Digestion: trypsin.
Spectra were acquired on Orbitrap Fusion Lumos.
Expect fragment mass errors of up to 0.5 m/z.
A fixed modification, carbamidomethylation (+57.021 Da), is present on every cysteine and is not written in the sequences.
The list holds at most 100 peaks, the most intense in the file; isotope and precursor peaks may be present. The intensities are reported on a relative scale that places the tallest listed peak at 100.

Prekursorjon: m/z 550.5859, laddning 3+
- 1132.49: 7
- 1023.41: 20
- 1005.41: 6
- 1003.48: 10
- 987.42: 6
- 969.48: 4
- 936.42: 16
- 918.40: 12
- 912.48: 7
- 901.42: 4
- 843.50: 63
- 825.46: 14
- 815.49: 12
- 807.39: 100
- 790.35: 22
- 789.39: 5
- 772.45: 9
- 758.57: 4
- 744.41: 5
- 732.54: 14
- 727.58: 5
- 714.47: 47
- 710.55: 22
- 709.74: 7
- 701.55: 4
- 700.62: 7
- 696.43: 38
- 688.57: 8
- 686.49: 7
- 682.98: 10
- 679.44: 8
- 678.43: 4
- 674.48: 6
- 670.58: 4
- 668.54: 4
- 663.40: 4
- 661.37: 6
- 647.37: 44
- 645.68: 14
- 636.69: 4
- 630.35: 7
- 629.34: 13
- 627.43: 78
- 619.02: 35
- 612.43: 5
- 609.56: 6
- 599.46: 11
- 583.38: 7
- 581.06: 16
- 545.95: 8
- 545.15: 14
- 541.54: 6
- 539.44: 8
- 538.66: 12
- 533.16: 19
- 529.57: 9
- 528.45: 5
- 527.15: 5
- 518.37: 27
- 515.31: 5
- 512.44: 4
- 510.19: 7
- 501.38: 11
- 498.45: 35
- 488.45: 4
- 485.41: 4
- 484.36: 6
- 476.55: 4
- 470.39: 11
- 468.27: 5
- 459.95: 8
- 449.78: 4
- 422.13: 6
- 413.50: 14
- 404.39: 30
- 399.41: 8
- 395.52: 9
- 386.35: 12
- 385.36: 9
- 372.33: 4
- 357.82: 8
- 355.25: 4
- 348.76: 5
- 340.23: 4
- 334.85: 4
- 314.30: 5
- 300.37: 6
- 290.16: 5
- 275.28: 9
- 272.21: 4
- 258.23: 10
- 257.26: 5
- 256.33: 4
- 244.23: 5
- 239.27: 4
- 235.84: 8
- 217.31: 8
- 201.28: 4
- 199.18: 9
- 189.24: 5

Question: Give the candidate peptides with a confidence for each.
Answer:
1. VRELESECENEQK	99%

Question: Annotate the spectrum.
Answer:
275.28	y2
518.37	y4
647.37	y5
807.39	y6
936.42	y7
1023.41	y8
512.44	y8^2
256.33	b2
385.36	b3
498.45	b4
627.43	b5
714.47	b6
357.82	b6^2
843.50	b7
1003.48	b8
1132.49	b9
688.57	b11^2
257.26	y2-H2O
258.23	y2-NH3
386.35	y3-H2O
501.38	y4-NH3
629.34	y5-H2O
790.35	y6-NH3
918.40	y7-H2O
459.95	y7-H2O^2
239.27	b2-NH3
696.43	b6-H2O
825.46	b7-H2O
413.50	b7-H2O^2
470.39	a4
599.46	a5
404.39	y6^2 or y3